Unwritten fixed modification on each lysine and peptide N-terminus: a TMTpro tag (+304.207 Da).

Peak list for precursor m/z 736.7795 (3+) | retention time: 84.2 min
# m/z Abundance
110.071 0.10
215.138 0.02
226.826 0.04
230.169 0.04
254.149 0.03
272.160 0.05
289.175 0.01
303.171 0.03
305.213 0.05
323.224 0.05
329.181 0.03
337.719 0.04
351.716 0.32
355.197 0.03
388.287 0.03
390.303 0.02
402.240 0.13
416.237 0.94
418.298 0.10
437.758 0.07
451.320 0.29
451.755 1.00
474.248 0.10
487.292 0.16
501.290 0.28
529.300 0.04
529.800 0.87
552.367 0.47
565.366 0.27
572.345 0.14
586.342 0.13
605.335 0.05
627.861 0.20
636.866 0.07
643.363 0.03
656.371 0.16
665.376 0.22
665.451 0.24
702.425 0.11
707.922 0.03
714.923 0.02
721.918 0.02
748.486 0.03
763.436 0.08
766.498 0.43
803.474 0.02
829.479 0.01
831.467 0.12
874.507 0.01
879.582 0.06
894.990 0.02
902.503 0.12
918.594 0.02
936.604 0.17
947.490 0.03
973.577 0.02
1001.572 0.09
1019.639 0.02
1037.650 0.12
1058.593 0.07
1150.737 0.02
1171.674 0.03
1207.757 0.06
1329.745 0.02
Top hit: LFHEAVGLTGITLTK
Reliability: firm
Molecular formula: C90[13C]14H172N20[15N]4O27
Error: -0.4 ppm
Share of listed intensity explained: 87%
Bonds covered: 14 of 14
Peak labels: imm(H) at 110.071; internal-LT at 215.138; internal-GLT-H2O at 254.149; internal-GLT at 272.160; cleaved tag at 305.213; internal-GLTG at 329.181; b3^2 at 351.716; a1 at 390.303; b4^2 at 416.237; b1 at 418.298; y1 at 451.320; b5^2 at 451.755; b6^2 at 501.290; b7^2 at 529.800; y2 at 552.367; b2 at 565.366; b8^2 at 586.342; b9-H2O^2 at 627.861; b9^2 at 636.866; b10-H2O^2 at 656.371; b10^2 at 665.376; y3 at 665.451; b3 at 702.425; b11^2 at 721.918; y4-H2O at 748.486; b12-H2O^2 at 763.436; y4 at 766.498; a4 at 803.474; b4 at 831.467; a5 at 874.507; y5 at 879.582; b5 at 902.503; y6-H2O at 918.594; y6 at 936.604; a6 at 973.577; b6 at 1001.572; y7-H2O at 1019.639; y7 at 1037.650; b7 at 1058.593; y8 at 1150.737; b8 at 1171.674; y9 at 1207.757; b10 at 1329.745

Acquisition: enzyme=trypsin. Measured on Orbitrap Fusion Lumos.